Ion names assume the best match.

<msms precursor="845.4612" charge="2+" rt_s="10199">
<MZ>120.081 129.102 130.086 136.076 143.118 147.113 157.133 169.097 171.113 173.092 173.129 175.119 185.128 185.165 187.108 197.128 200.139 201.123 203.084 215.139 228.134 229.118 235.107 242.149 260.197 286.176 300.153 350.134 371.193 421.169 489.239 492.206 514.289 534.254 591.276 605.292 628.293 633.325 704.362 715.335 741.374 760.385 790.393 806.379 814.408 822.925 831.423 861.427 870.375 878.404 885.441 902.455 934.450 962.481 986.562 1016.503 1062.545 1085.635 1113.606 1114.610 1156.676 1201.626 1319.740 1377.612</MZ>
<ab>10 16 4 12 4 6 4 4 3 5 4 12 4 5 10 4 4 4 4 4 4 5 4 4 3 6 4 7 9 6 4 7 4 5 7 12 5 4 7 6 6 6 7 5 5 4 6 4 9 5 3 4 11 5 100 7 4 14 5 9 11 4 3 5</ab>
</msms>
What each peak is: y1 = 175.12; y10 = 986.56; y11 = 1085.64; y12 = 1156.68; y13 = 1319.74; b4 = 371.19; b5 = 534.25; b6 = 605.29; b7 = 704.36; b9 = 902.46; internal LAG = 242.15; internal TLA = 286.18; internal ALD = 300.15; internal DYA = 350.13; Y immonium = 136.08
Leading candidate: AALDYAVPTVTTLAGAR (90%)
PTMs: none | Matched intensity: 44% | Cleavages seen: 6 of 16 | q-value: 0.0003 | Neutral mass: 1688.908 Da | Order not fixed by the main ion series: A1-D4, P8-T9, V10-A16

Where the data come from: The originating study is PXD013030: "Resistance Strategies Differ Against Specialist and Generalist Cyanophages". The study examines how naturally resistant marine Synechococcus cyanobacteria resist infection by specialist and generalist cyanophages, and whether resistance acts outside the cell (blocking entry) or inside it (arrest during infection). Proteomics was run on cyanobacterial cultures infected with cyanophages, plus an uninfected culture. Sample conditions: organism: Synechococcus; treatment: cyanophage infection. The peptides come from proteins digested with trypsin. Spectra were recorded on Q Exactive using HCD fragmentation.